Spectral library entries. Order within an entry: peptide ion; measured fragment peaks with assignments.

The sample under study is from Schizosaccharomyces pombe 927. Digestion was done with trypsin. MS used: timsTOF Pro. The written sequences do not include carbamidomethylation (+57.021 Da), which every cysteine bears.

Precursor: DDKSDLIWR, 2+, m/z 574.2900
236.15  13
260.14  27
286.10  13
305.13  20
334.11  14
342.15  13
353.06  14
353.16  18
358.24  19
361.20  32 = y2
371.18  19
383.96  14
401.14  10
413.24  13
416.16  20
427.47  17
430.26  15
431.73  11
434.19  20
438.76  12
454.22  13
457.26  16 = y3-17
459.77  49
462.30  16
490.21  11
492.26  12
493.25  15
496.23  12
500.25  13
507.27  14
514.20  15
516.78  14 = y8^2
521.24  19
528.25  15
534.77  12
543.21  22 = b5-18
553.71  13
557.28  15
559.32  16
584.28  11
587.36  39 = y4
588.34  12
600.82  12
628.30  14
629.30  17
657.40  13
660.37  15
669.83  15
677.36  11
680.23  12
702.39  100 = y5
725.35  34
744.40  11
756.33  11
771.42  22 = y6-18
789.42  67 = y6
791.42  50
803.37  11
813.39  20
862.46  16
867.39  11
917.52  24 = y7
941.44  13
1030.54  17
Match confidence: secure, 99%

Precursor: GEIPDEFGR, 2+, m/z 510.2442
215.10  2
296.14  1
341.63  1
353.14  1
356.20  1
366.67  1
379.21  4 = y3
379.22  2
385.73  3
386.18  1
393.06  1
417.21  2 = y7^2
423.13  1
436.18  2
437.07  1
437.21  2
443.19  1
446.27  1
446.28  2
451.27  1
462.21  1
465.24  1
473.22  1 = y8-17^2
476.25  1
488.31  1
489.21  1
501.19  1
508.25  15 = y4
515.27  1
516.09  1
520.33  2
524.29  1
528.28  1
536.25  1
538.13  1
543.33  7
546.31  1
563.24  1
564.22  1
564.31  1
565.31  1
596.13  1
605.26  4
616.38  1
623.28  20 = y5
629.26  1
661.30  2
661.33  1
690.41  4
691.39  2
703.30  6 = y6-17
720.33  100 = y6
724.36  1
738.44  1
758.23  1
763.32  1
789.40  1
805.43  3
833.42  2 = y7
834.43  2
876.41  1
902.43  1
909.44  1
920.44  4
Match confidence: secure, 99%

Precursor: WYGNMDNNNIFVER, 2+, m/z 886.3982
96.70  7
177.41  9
219.15  9
237.10  8
304.16  31 = y2
305.13  56
322.15  44 = a2
322.17  7
335.13  9 = int(YGN)
350.15  10 = b2
350.16  9
381.12  9
398.12  8
403.23  12 = y3
407.17  9 = b3
429.18  10
460.28  8
504.19  17 = b4-17
521.21  13 = b4
523.22  9
534.22  7
550.30  79 = y4
559.23  10
562.28  12
625.27  7
627.80  11
653.24  9
653.26  12
661.31  7
664.38  10
697.74  8
713.34  8
718.28  8
725.36  13
741.84  9
750.26  9 = b6-17
751.34  7
767.28  17 = b6
769.37  10
777.42  19 = y6
785.35  14
791.89  9
830.45  9
848.38  7
869.37  15
888.43  9
891.48  40 = y7
922.47  18
923.48  48
944.29  7
962.48  7
1005.51  17 = y8
1020.41  8
1027.03  8
1085.51  13
1120.55  38 = y9
1205.47  7 = b10-17
1263.60  19
1422.65  8 = y12
1585.70  36 = y13
1619.61  10
1754.76  51
1769.85  13
1771.78  100 = p
Match confidence: secure, 99%

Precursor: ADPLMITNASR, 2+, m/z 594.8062
211.14  4
217.14  4
255.13  5
256.12  3
316.16  3
333.19  9 = y3
342.18  5 = int(PLM)
342.20  3
343.19  5
369.21  2
384.15  3
397.21  9 = b4
412.17  3
412.23  3
421.00  3
427.27  6
429.22  4 = y4-18
447.23  8 = y4
448.22  2
455.27  3 = int(PLMI)
456.16  3
482.12  2
482.58  4
502.26  3
506.28  3
513.24  3
522.91  2
525.25  3
530.30  3
532.27  3
541.14  2
542.30  3
548.28  37 = y5
550.17  3
569.38  3
577.70  3
580.01  3
581.75  3
597.31  2
599.33  3
612.78  3
636.42  3
641.33  3 = b6
656.36  2
661.37  63 = y6
661.43  2
670.85  3
671.35  4
681.30  3
714.31  3
741.34  3
754.85  3
774.40  2 = y7-18
792.40  100 = y7
793.43  3
796.88  4
804.86  3
833.89  3
905.49  25 = y8
1002.54  58 = y9
1004.56  4
1102.49  3
1196.64  3
1238.55  3
Match confidence: secure, 99%